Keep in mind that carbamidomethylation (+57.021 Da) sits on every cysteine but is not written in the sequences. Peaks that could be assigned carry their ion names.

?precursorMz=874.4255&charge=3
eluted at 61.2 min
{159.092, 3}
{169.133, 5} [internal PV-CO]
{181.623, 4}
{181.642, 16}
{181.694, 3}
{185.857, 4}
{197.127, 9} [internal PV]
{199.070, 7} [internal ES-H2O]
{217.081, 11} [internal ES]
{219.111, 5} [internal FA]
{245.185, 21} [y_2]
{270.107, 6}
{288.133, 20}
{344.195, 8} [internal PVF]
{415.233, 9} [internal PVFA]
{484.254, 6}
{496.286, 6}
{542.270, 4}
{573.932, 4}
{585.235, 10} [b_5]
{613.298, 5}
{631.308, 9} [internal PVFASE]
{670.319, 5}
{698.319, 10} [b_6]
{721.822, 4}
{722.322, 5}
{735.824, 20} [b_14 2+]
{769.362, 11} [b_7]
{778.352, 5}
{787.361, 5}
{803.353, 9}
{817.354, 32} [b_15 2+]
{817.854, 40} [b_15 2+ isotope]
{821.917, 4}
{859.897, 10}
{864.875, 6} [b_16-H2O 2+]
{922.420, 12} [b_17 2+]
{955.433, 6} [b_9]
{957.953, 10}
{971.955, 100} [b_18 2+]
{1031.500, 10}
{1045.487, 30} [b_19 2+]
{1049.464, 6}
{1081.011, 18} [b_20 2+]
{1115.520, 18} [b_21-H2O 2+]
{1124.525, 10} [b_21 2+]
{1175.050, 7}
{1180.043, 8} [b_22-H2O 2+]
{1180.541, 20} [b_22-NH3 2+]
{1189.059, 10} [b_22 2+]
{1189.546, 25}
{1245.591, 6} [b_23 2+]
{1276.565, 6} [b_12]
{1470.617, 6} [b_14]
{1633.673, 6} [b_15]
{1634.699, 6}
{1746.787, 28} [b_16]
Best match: GQDFHIAGESYAGHYIPVFASEIL
Certainty: 99%
Could also be: none close
Modified residues: none; Elemental formula: C122H173N29O36; Calculated monoisotopic mass: 2620.2598 Da; Matched intensity: 72%; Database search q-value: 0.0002; Protein: Carboxypeptidase Y (PRC1, P00729); Precursor neutral mass: 2620.255 Da; Specificity: one end was not made by the enzyme; Residues whose order the peaks leave open: G1-H5, G8-E9, S10-A12, G13-H14

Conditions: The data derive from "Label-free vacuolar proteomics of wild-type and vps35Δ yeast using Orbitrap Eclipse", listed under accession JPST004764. Sample from Saccharomyces cerevisiae. The study asks which proteins, especially retromer cargoes, accumulate in the vacuole when the retromer subunit Vps35 is missing. Vacuoles were isolated from wild-type and vps35 deletion budding yeast grown to stationary phase and compared by label-free proteomics. Vacuole isolation from stationary-phase cells; digestion with the Preomics iST kit; label-free DDA on an Orbitrap Eclipse with FAIMS (-45/-65 V); Proteome Discoverer search against UniProt yeast, 1% FDR. Conditions of this sample: strain: BY4741; material: isolated vacuoles; genotype: wild type; time: stationary phase. Digested with trypsin. Mass spectrometer: Orbitrap Eclipse. Fragmentation method: HCD.